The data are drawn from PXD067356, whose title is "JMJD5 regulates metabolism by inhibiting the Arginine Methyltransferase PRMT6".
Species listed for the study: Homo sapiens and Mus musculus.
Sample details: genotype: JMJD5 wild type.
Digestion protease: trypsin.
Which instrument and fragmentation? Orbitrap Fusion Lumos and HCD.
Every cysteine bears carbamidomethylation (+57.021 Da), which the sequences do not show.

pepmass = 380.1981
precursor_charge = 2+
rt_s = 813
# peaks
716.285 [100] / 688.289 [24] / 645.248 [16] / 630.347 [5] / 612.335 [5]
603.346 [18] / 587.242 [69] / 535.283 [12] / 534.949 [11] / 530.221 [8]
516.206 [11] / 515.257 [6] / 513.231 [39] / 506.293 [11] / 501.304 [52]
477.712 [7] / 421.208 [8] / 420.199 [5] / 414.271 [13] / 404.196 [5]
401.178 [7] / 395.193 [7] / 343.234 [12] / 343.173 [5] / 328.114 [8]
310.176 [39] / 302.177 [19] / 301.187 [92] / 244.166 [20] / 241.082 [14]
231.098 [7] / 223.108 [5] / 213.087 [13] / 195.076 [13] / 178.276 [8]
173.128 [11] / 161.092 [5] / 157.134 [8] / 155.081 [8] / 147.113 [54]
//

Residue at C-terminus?
Lysine, i.e. K.

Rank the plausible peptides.
EESLGPK
Probability correct: 99%

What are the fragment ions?
147.113: y1, 231.098: a2, 241.082: b2-H2O, 244.166: y2, 301.187: y3, 328.114: b3-H2O, 414.271: y4, 501.304: y5, 612.335: y6-H2O, 630.347: y6

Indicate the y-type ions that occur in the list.
y1, y2, y3, y4, y5 and y6.

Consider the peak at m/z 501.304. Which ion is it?
m/z: 501.304 | Ion: y5 | Description: the last 5 residues (SLGPK), charge 1+

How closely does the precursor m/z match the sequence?
Theoretical m/z 380.1978; mass error +0.8 ppm.

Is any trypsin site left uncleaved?
Zero.